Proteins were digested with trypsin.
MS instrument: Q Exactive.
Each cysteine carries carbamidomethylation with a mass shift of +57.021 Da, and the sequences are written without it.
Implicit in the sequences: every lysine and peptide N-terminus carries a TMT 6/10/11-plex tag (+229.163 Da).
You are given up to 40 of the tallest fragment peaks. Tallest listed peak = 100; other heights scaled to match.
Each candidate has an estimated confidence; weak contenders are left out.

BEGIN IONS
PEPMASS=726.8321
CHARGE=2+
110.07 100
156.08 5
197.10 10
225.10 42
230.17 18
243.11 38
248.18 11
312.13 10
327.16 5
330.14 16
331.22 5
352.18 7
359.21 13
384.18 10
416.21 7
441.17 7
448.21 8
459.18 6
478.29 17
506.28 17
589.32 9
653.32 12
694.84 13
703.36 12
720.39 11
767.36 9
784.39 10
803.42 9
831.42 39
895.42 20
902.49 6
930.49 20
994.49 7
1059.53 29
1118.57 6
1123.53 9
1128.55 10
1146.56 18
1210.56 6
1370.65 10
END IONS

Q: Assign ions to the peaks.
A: 243.11 = y(2); 330.14 = y(3); 459.18 = y(4); 359.21 = b(1); 506.28 = b(2); 653.32 = b(3); 767.36 = b(4); 895.42 = b(5); 994.49 = b(6); 1123.53 = b(7); 1210.56 = b(8); 225.10 = y(2)-18; 312.13 = y(3)-18; 441.17 = y(4)-18; 589.32 = b(3)-64; 703.36 = b(4)-64; 831.42 = b(5)-64; 930.49 = b(6)-64; 1059.53 = b(7)-64; 1146.56 = b(8)-64; 331.22 = a(1); 478.29 = a(2); 694.84 = parent-64^2; 110.07 = H immonium; 230.17 = tag ion

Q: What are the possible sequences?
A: EFM[+15.9949]NQVESHS (99%)

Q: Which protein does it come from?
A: Dipeptidyl aminopeptidase/acylaminoacyl-peptidase (NCTC6133_02405, A0A380DUJ8), residues 247 to 256; the same sequence is also encoded elsewhere (other genes: 3).

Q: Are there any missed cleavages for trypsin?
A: No missed cleavages.

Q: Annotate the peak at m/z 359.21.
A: m/z 359.21, ion b(1), the first residue (E), charge 1+.